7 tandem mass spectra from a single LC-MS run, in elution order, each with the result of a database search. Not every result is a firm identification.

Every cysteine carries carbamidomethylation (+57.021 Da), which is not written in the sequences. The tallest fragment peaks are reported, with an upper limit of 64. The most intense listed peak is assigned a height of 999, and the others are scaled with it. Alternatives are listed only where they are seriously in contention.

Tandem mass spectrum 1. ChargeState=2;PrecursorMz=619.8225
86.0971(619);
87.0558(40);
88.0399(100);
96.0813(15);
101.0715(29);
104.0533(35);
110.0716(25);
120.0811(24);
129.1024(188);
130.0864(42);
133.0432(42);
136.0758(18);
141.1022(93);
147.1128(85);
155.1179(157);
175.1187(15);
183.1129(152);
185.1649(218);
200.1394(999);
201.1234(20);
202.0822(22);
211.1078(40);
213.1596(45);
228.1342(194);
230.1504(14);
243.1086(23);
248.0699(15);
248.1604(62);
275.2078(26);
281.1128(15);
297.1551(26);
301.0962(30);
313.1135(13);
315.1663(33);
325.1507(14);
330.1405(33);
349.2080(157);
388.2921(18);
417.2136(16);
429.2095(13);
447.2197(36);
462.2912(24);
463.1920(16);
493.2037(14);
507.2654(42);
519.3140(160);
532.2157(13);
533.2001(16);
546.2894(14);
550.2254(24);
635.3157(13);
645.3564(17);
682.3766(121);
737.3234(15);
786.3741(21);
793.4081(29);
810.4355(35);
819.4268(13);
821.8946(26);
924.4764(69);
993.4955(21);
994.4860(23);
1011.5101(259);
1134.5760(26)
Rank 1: NISNQYGITTK
Estimated confidence: 0.99
PTMs: none; Calculated monoisotopic mass: 1237.6303 Da; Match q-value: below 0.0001; Taxon: Dicentrarchus labrax
Ion assignments:
ion	m/z
a2	200.1394
imm(L/I)	86.0971
y9	1011.5101
b2	228.1342
y1-18	129.1024
y5	519.3140
y3	349.2080
int. IS-18	183.1129
y6	682.3766
y1	147.1128
y8	924.4764
y2	248.1604
y1-17	130.0864
b2-17	211.1078
a1	87.0558
y7	810.4355
b3	315.1663
int. SNQ	330.1405
y7-17	793.4081
imm(Q)	101.0715
b3-18	297.1551
y4	462.2912
int. NQ	243.1086
y9-17	994.4860
int. SN	202.0822
y9-18	993.4955
int. IS	201.1234
imm(Y)	136.0758
int. NQYG	463.1920
y2-18	230.1504
int. SNQY	493.2037
b4	429.2095

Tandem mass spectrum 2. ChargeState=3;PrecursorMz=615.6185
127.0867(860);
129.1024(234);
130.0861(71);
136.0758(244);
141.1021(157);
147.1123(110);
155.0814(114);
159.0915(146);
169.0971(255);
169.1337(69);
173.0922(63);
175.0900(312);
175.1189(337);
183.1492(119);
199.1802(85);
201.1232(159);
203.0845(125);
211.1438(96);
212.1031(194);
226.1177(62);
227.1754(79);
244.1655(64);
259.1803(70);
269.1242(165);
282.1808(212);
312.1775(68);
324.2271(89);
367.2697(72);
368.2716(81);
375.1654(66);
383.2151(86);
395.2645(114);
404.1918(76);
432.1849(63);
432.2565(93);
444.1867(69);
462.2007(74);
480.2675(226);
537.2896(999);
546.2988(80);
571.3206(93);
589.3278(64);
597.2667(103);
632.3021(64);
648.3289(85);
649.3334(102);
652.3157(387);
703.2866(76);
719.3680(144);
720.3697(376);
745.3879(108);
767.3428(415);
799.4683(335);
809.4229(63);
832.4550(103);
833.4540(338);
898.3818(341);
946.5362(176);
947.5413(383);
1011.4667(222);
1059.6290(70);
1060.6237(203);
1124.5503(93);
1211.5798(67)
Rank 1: TPSDGSMPM[+15.9949]PPPPGAPHR
Estimated confidence: 0.40
Also possible: TPSDGSM[+15.9949]PMPPPPGAPHR (prob. 0.20)
Ion assignments under the best match:
ion	m/z
y5	537.2896
y1	175.1189
y4	480.2675
y2	312.1775

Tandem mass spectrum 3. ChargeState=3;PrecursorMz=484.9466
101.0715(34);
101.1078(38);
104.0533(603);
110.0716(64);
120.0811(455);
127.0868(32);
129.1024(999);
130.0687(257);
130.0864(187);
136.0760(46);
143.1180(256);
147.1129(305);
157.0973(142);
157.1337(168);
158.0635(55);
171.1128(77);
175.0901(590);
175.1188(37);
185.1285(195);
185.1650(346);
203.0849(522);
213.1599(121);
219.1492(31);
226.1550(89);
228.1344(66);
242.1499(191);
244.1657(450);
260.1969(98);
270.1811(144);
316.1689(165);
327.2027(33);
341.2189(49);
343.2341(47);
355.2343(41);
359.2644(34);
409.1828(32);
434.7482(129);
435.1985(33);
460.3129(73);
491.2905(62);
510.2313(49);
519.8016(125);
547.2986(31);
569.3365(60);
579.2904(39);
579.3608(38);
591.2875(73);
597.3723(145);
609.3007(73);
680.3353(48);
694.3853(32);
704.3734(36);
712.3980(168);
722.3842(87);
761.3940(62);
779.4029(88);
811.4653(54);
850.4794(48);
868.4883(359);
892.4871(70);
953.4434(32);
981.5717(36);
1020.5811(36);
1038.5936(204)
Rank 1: MALVGLGVDHTVLK
Estimated confidence: 0.99
PTMs: none; Calculated monoisotopic mass: 1451.8170 Da; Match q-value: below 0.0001
Ion assignments:
ion	m/z
y1-18	129.1024
imm(M)	104.0533
a2	175.0901
b2	203.0849
y8	868.4883
int. LV-28	185.1650
y1	147.1129
int. GL-28	143.1180
y10	1038.5936
int. AL	185.1285
y1-17	130.0864
int. AL-28	157.1337
y6	712.3980
b3	316.1689
y5	597.3723
int. LVG	270.1811
int. VG	157.0973
y8^2+	434.7482
y10^2+	519.8016
int. LV	213.1599
y2	260.1969
int. GL	171.1128
y4	460.3129
int. GLG	228.1344
imm(H)	110.0716
y9^2+	491.2905
y11^2+	569.3365
y7	811.4653
int. ALVG	341.2189
y8-18	850.4794
y5-18	579.3608
imm(K)	101.1078
y9	981.5717
y10-18	1020.5811
y3	359.2644
int. VGLG	327.2027
y6-18	694.3853
int. GVDH	409.1828

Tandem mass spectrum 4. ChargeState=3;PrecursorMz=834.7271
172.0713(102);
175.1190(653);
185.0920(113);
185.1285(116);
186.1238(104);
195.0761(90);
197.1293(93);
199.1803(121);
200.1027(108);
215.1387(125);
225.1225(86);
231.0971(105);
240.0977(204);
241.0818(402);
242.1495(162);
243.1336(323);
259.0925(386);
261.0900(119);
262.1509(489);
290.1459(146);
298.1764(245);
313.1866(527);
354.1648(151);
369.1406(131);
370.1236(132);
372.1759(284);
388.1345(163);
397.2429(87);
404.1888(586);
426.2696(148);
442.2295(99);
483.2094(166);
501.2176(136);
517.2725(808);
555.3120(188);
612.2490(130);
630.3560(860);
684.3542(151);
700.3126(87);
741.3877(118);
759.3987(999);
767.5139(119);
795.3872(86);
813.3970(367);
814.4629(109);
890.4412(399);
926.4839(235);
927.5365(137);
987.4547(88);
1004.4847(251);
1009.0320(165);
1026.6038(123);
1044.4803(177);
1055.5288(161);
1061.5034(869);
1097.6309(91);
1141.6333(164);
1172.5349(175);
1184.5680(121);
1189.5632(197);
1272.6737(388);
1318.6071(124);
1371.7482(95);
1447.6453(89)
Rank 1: IAQLEEELEEEQGNMELLNDR
Estimated confidence: 0.99
PTMs: none; Calculated monoisotopic mass: 2501.1592 Da; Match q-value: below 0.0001
Ion assignments:
ion	m/z
y6	759.3987
y9	1061.5034
y5	630.3560
y4	517.2725
y1	175.1190
y3	404.1888
b3	313.1866
int. EE-18	241.0818
y7	890.4412
int. EE	259.0925
b7	813.3970
int. LE	243.1336
int. LEE	372.1759
y8	1004.4847
b8	926.4839
y10	1189.5632
b5	555.3120
y9-17	1044.4803
y10-17	1172.5349
int. EEE	388.1345
int. QL	242.1495
b9	1055.5288
int. LEE-18	354.1648
b6	684.3542
b4	426.2696
y2	290.1459
int. LEEE	501.2176
int. EEE-18	370.1236
int. LE-28	215.1387
y11	1318.6071
b10	1184.5680
int. ME	261.0900
y6-18	741.3877
b2	185.1285
int. AQ	200.1027
int. EE-28	231.0971
int. GN	172.0713
int. AQLE	442.2295
y12	1447.6453
y8-17	987.4547
b7-18	795.3872
int. LE-18	225.1225

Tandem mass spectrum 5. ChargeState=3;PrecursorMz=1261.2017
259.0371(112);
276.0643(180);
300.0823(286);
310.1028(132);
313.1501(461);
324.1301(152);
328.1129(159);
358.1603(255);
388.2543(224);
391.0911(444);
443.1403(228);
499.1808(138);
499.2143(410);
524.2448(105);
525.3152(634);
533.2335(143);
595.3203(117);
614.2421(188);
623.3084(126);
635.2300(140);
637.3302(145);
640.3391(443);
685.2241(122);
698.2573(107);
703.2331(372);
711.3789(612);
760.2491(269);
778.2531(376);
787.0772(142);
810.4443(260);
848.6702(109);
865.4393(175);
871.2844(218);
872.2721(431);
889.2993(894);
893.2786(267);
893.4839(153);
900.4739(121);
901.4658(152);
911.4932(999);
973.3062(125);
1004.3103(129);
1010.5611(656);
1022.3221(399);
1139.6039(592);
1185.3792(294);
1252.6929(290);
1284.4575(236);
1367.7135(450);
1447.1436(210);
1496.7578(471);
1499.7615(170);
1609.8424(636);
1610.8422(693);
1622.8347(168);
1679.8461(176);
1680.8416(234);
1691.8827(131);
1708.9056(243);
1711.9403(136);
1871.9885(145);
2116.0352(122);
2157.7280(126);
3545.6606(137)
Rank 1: DCDPNTGEPDDDGYDDEYVLEDLEVTVADHIQK
Estimated confidence: 0.99
PTMs: only the fixed ones; Calculated monoisotopic mass: 3780.5745 Da; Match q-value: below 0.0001; Taxon: Dicentrarchus labrax
Ion assignments:
ion	m/z
y8	911.4932
b8	889.2993
y14 iso1	1610.8422
y9	1010.5611
y14	1609.8424
y4	525.3152
y6	711.3789
y10	1139.6039
y13	1496.7578
int. PNT	313.1501
y12	1367.7135
b3	391.0911
y5	640.3391
b8-17	872.2721
int. PNTGE	499.2143
b6	703.2331
y11	1252.6929
b7	760.2491
y7	810.4443
int. LED	358.1603
y15	1708.9056
int. PDDD	443.1403
y3	388.2543
b8-18	871.2844
y25^2+	1447.1436
b2	276.0643
int. PDD	328.1129
y8-18	893.4839
int. ADH	324.1301
y16	1871.9885
y15-17	1691.8827
y5-17	623.3084
y18	2116.0352
b6-18	685.2241

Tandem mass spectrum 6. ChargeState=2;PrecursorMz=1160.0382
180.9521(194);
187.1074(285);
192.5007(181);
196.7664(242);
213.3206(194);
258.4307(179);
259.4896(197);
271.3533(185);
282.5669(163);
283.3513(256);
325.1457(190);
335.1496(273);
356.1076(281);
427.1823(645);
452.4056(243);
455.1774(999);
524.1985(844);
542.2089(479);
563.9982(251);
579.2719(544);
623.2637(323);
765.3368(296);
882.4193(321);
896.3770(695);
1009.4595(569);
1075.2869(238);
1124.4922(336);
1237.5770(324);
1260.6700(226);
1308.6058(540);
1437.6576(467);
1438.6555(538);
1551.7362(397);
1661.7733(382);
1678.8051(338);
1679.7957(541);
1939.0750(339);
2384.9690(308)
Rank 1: [-17.0265]-QEDVSVQLEALDIMADMLCR
Estimated confidence: 0.99
PTMs: cyclisation to pyroglutamate on the N-terminus; Calculated monoisotopic mass: 2318.0593 Da; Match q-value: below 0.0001; Taxon: Dicentrarchus labrax
Ion assignments:
ion	m/z
b4	455.1774
b5-18	524.1985
y7	896.3770
a4	427.1823
y8	1009.4595
y4	579.2719
y14 iso1	1679.7957
y11	1308.6058
y12 iso1	1438.6555
b5	542.2089
y12	1437.6576
y14-17	1661.7733
y14	1678.8051
y9	1124.4922
y10	1237.5770
b6-18	623.2637
b8	882.4193
y6	765.3368
int. VS	187.1074
b3	356.1076
y2	335.1496

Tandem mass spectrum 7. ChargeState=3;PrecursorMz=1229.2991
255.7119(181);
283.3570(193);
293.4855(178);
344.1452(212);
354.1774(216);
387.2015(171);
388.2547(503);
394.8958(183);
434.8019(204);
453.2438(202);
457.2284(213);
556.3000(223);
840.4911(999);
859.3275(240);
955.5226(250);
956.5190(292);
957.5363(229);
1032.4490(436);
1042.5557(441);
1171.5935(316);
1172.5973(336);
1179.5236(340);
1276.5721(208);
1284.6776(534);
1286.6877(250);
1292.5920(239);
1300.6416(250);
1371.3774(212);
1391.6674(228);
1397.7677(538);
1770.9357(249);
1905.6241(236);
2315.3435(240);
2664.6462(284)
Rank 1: CLLDNMEGVFLVVDEIIDGGVILESDPQQVLQK
Estimated confidence: 0.90
PTMs: only the fixed ones; Calculated monoisotopic mass: 3684.8631 Da; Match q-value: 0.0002; Taxon: Dicentrarchus labrax
Ion assignments:
ion	m/z
y7	840.4911
y12	1397.7677
y11	1284.6776
y3	388.2547
y9	1042.5557
b9	1032.4490
b10	1179.5236
y10 iso1	1172.5973
y10	1171.5935
y8 iso1	956.5190
y8	955.5226
b7-17	859.3275
b11	1292.5920
b12	1391.6674
int. PQQ	354.1774
int. VDEI	457.2284
int. VDE	344.1452
int. PQQV	453.2438
b3	387.2015

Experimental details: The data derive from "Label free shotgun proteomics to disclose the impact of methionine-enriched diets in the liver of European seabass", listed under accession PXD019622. The sample was taken from Dicentrarchus labrax. Conditions of this sample: material: liver; time: 85 days of feeding. The protease here was trypsin. Mass spectrometer: Q Exactive.